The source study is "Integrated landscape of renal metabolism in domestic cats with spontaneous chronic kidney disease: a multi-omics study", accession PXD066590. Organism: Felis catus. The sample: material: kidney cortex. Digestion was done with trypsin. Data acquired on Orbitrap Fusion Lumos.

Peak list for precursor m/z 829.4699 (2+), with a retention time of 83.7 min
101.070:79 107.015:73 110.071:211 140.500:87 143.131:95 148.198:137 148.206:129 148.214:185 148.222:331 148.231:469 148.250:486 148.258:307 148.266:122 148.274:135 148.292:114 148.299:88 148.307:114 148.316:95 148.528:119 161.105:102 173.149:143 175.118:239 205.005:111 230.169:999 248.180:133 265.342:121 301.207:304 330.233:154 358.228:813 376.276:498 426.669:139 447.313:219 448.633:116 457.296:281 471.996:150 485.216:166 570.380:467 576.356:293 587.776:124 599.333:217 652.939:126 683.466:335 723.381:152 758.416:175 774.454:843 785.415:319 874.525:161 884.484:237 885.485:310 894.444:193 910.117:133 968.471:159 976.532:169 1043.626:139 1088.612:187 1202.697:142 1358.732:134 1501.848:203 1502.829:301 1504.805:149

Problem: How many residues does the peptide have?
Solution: Peptide length = 12 residues.

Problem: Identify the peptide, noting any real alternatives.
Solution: [+229.1629]-AGPGSWVPTEAK[+229.1629]
Estimated confidence: 0.99
Not ruled out: nothing close

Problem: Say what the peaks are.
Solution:
  376.28 y1
  447.31 y2
  576.36 y3
  774.45 y5
  301.21 b1
  358.23 b2
  599.33 b5
  785.42 b6
  884.48 b7
  330.23 a2
  230.17 cleaved tag

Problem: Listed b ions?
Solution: b1, b2, b5, b6 and b7.

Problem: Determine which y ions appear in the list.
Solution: y1, y2, y3 and y5.